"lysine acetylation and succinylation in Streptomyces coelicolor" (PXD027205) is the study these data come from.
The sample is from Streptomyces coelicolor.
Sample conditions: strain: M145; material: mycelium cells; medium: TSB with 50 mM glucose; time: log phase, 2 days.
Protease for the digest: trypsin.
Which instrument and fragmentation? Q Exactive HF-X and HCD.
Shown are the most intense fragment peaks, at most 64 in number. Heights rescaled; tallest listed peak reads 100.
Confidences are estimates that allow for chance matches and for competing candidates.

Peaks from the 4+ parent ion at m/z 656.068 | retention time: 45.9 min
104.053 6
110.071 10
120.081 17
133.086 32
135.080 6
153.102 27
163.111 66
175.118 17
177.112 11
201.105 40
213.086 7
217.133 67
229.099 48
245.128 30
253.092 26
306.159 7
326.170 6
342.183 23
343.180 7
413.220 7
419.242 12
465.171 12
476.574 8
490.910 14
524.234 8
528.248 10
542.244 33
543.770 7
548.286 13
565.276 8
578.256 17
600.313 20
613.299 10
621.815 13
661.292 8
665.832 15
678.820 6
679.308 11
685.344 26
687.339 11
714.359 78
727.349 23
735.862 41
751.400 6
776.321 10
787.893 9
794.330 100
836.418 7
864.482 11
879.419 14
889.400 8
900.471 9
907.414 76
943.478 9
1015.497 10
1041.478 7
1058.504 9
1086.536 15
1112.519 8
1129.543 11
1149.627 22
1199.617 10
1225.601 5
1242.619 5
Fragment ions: nothing assigned
Best hit: none found